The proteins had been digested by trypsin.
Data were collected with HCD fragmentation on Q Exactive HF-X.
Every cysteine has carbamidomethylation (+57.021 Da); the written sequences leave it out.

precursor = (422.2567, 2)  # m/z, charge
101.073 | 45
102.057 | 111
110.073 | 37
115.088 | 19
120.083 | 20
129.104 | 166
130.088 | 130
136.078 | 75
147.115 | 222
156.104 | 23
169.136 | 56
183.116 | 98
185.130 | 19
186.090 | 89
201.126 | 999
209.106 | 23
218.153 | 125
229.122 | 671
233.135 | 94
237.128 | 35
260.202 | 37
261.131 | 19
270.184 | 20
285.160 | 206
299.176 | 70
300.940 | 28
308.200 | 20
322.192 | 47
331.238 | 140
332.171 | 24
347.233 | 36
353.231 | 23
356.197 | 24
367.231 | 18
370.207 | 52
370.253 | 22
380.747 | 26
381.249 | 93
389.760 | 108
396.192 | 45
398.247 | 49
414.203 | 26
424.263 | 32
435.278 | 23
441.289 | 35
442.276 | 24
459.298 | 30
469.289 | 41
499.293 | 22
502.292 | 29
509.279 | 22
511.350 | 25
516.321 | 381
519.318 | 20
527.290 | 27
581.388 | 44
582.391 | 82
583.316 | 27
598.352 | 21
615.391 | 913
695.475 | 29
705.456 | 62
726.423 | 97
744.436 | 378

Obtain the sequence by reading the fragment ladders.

Precursor m/z = 422.2567, charge = 2+, neutral mass = 842.499 Da.

For the y series, read from the C-terminus and start from water plus a proton (19.018):
y1 147.115: +128.097 = K
y2 218.153: +71.038 = A
y3 331.238: +113.085 = L/I
y4 459.298: +128.060 = Q
y5 516.321: +57.023 = G
y6 615.391: +99.070 = V
y7 744.436: +129.045 = E
Last y -> MH+ (whole peptide): 99.07 = V

It matches VEVGQLAK, which is 842.486 Da by calculation. Note that the steps do not separate L from I.

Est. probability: 99%
Peaks accounted for:
- a2, 201.126
- y6, 615.391
- b2, 229.122
- y5, 516.321
- y7, 744.436
- y1, 147.115
- int(VGQ), 285.160
- y1-H2O, 129.104
- y3, 331.238
- y1-NH3, 130.088
- y2, 218.153
- E immonium, 102.057
- y7-H2O, 726.423
- int(GQ), 186.090
- int(GQL), 299.176
- int(VGQL), 398.247
- Q immonium, 101.073
- y4-H2O, 441.289
- y4, 459.298
- int(EVGQ), 414.203
- y4-NH3, 442.276
- y5-NH3, 499.293
- y6++, 308.200
- int(LA), 185.130